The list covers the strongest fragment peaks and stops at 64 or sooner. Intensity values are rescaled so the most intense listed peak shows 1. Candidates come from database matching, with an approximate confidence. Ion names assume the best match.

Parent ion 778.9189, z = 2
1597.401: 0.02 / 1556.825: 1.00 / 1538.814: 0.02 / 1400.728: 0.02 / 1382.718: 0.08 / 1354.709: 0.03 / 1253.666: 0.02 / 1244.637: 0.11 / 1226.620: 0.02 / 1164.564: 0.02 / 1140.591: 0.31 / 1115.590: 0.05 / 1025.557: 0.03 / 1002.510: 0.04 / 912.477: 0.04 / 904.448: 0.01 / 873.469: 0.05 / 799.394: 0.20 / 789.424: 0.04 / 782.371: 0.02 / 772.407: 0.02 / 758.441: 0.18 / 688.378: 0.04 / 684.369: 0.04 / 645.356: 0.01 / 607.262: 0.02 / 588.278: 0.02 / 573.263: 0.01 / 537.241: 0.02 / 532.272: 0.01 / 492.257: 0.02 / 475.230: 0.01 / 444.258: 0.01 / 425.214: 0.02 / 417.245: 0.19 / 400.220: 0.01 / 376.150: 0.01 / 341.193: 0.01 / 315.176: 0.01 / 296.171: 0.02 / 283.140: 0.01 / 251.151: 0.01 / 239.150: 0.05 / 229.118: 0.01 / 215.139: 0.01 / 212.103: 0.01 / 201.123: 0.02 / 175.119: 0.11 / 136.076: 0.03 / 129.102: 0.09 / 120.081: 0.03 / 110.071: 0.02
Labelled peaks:
175.119 y1
417.245 y3
532.272 y4
645.356 y5
758.441 y6
873.469 y7
1002.510 y8
1115.590 y9
1244.637 y10
1400.728 y11
684.369 b5
799.394 b6
912.477 b7
1025.557 b8
1140.591 b9
1253.666 b10
1382.718 b11
400.220 y3-17
1226.620 y10-18
296.171 b2-17
425.214 b3-17
782.371 b6-17
129.102 a1
1556.825 parent
201.123 int(DL-28)
229.118 int(DL)
Matches:
1. [Carbamidomethyl]-VRELEDLLDLER, probability 85%
PTMs: carbamidomethylation on the N-terminus
Elemental formula: C66H113N19O24
Precursor mass error: +1.7 ppm
Neutral mass: 1555.823 Da

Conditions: The analysed material came from Schistosoma mansoni. Sample conditions: material: esophageal fragment; time: adult, 45 days after mouse infection. The peptides result from digestion with trypsin.